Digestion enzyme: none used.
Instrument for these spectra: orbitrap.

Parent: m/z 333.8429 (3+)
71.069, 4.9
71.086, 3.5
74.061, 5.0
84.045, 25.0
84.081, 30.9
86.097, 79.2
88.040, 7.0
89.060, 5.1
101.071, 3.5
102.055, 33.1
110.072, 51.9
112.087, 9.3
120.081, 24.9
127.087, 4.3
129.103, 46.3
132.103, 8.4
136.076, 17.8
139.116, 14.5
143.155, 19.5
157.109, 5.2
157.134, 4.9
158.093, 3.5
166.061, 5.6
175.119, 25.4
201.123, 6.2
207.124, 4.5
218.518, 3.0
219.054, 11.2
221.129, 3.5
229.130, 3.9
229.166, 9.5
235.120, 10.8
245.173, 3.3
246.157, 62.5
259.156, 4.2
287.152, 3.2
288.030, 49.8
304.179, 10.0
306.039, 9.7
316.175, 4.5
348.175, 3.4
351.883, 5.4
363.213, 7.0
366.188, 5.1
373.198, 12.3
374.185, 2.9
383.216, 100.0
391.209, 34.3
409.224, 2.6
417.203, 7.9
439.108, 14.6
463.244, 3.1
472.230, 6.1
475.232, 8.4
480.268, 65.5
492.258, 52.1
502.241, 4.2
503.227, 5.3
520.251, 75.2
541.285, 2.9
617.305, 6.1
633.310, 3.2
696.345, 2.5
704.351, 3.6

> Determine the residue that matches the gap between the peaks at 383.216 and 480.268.
The gap amounts to 97.052; the matching residue is proline (P) at residue mass 97.053.

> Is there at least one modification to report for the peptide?
Negative.

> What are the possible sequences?
1) RFSEPHAR | high

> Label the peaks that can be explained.
383.216 y3, 520.251 b4, 480.268 y4, 246.157 y2, 492.258 a4, 110.072 immonium H, 391.209 b3, 102.055 immonium E, 175.119 y1, 84.045 immonium E-18, 120.081 immonium F, 373.198 b3-18, 235.120 internal PH, 304.179 b2, 112.087 immonium R-17, 363.213 a3, 617.305 b5, 503.227 b4-17, 157.109 y1-18, 366.188 y3-17, 207.124 internal PH-28, 502.241 b4-18, 229.130 y2-17, 158.093 y1-17, 287.152 b2-17, 463.244 y4-17, 374.185 b3-17, 696.345 y6

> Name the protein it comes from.
cAMP-dependent protein kinase catalytic subunit alpha (PRKACA, P17612), residues 138 to 145 (other genes whose proteins hold it: 1).

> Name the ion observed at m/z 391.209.
m/z 391.209 corresponds to b3, i.e. the first 3 residues (RFS), charge 1+.

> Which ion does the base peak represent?
The peak at m/z 383.216 comes from y3, that is, the last 3 residues (HAR), charge 1+.